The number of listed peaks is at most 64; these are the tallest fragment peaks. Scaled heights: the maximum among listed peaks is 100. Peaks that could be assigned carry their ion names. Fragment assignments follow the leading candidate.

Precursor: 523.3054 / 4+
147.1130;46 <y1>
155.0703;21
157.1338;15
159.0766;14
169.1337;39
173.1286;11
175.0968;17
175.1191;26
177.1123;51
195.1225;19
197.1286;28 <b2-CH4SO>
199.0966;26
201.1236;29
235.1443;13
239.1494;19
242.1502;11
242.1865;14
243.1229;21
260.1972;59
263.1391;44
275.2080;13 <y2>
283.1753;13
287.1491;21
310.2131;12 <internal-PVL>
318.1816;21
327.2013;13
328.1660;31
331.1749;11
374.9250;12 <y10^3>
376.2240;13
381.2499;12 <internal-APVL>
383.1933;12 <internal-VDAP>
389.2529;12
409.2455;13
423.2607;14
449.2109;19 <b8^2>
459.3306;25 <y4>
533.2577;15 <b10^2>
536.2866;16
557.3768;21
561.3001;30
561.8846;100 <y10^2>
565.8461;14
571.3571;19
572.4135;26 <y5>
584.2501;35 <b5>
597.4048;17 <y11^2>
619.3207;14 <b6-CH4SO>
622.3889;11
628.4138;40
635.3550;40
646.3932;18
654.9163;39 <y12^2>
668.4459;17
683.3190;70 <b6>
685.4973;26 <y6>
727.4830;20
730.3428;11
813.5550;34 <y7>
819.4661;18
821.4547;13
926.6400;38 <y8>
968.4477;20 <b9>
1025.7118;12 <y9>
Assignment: IM(+15.99)HGEVVDAPVLQILAIKK [0.99]
Modifications: oxidation on M2
Molecular formula: C95H164N24O26S
Calculated mass: 2089.1969 Da
Matched intensity: 41%
Backbone bonds with an ion: 13 of 18
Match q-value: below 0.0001
Source protein: Replication protein A 70 kDa DNA-binding subunit (RPA1, Q24492)
Residues: 14-32
Stretches of unproven order: I1-E5, A16-I17

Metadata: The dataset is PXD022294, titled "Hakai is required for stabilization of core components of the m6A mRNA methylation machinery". The sample comes from Drosophila melanogaster. Conditions of this sample: strain: S2R+; material: cells; genotype: control knockdown (lacZ dsRNA). The digest was prepared with trypsin. Fragmentation by HCD; spectra measured on Q Exactive Plus.